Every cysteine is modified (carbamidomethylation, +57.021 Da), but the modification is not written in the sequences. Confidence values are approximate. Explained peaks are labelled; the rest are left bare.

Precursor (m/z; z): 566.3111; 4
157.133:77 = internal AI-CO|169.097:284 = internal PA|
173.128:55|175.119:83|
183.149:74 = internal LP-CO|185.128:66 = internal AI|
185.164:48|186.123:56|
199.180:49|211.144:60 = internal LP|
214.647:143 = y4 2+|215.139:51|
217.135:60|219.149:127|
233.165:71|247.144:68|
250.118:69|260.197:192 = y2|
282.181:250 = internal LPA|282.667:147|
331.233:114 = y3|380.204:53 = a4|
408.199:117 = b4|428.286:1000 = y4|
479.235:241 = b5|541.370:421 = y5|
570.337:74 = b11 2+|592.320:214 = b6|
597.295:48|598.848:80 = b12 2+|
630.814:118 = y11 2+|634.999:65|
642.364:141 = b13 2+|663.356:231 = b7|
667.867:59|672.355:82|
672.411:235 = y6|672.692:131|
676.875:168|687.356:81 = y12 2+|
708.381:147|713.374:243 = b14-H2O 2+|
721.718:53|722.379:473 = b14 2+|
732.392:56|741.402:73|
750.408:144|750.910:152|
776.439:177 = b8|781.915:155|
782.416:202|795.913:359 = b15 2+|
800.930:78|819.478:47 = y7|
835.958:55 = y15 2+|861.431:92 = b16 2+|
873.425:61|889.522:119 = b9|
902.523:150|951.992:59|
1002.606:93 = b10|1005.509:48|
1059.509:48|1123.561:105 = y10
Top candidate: AAQHAIALIIHGSCFMLPAIK
Reliability: high
Close rivals: n/a
Chemical formula: C103H168N28O25S2
Bond coverage: 16 of 20
Residues whose order the peaks leave open: A1-H4, I20-K21

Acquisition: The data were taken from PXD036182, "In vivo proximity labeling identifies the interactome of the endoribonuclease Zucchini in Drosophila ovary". The analysed material came from Drosophila melanogaster. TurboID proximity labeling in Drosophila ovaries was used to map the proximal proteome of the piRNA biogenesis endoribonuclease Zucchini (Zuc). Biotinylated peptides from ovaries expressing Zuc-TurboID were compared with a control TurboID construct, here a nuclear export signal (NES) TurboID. Sample details: material: ovary; genotype: transgenic Zucchini-TurboID; treatment: bait: Zucchini-TurboID; extract: streptavidin-enriched biotinylated peptides. The protease here was trypsin. Spectra were acquired by HCD fragmentation; the instrument was Orbitrap Eclipse.